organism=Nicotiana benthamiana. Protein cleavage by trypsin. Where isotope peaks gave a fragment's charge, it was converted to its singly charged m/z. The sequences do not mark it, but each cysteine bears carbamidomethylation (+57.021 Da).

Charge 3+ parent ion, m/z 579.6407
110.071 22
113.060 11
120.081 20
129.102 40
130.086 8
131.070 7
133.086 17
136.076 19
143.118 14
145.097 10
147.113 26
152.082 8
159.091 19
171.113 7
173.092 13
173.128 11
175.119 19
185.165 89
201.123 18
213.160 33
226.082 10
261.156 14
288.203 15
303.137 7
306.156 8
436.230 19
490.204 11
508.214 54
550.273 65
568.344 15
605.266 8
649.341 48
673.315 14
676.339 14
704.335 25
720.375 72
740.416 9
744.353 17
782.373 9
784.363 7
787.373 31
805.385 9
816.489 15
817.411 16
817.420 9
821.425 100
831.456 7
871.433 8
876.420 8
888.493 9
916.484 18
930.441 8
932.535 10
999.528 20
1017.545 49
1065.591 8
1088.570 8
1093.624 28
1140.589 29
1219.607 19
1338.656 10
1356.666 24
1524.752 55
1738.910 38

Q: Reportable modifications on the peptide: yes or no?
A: No, none.

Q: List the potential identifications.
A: VLPAHSDPVTAVNFNR, secure

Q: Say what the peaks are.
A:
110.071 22 imm. H
113.060 11 unknown
120.081 20 imm. F
129.102 40 unknown
130.086 8 unknown
131.070 7 unknown
133.086 17 unknown
136.076 19 unknown
143.118 14 int AV-CO
145.097 10 int TA-CO
147.113 26 unknown
152.082 8 unknown
159.091 19 unknown
171.113 7 int AV
173.092 13 int TA
173.128 11 int VT-CO
175.119 19 y1
185.165 89 a2
201.123 18 int VT
213.160 33 b2
226.082 10 unknown
261.156 14 unknown
288.203 15 unknown
303.137 7 unknown
306.156 8 int PAH
436.230 19 y3
490.204 11 unknown
508.214 54 int PAHSD
550.273 65 y4
568.344 15 unknown
605.266 8 int PAHSDP
649.341 48 y5
673.315 14 unknown
676.339 14 unknown
704.335 25 unknown
720.375 72 unknown
740.416 9 unknown
744.353 17 unknown
782.373 9 unknown
784.363 7 unknown
787.373 31 unknown
805.385 9 unknown
816.489 15 unknown
817.411 16 unknown
817.420 9 b8
821.425 100 y7
831.456 7 unknown
871.433 8 unknown
876.420 8 unknown
888.493 9 a9
916.484 18 b9
930.441 8 unknown
932.535 10 unknown
999.528 20 b10-H2O
1017.545 49 b10
1065.591 8 unknown
1088.570 8 b11
1093.624 28 unknown
1140.589 29 unknown
1219.607 19 y11
1338.656 10 y12-H2O
1356.666 24 y12
1524.752 55 y14
1738.910 38 unknown